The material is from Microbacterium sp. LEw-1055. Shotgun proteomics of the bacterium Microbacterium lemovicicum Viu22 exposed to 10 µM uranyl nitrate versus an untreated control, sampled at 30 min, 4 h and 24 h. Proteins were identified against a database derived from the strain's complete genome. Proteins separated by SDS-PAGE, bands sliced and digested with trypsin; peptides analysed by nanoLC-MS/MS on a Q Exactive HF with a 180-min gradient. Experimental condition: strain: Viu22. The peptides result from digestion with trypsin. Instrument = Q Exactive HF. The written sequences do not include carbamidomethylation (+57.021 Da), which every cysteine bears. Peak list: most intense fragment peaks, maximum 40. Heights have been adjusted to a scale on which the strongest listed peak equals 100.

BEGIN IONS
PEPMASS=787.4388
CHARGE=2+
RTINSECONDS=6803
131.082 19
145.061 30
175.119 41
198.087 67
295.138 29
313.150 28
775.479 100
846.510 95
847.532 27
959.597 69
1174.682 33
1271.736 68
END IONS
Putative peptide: GSASPSQLAGFLVALR
Confidence: fairly confident, 90%
Also possible: none found
Modified residues: none
Calculated monoisotopic mass: 1572.8624 Da
Precursor error: +0.4 ppm
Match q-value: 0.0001
Observed mass: 1572.863 Da
Matched peaks:
775.479	y7
846.510	y8
959.597	y9
1271.736	y12
198.087	b3-H2O
175.119	y1
1174.682	y11
145.061	b2
295.138	PSQ-H2O internal
313.150	PSQ internal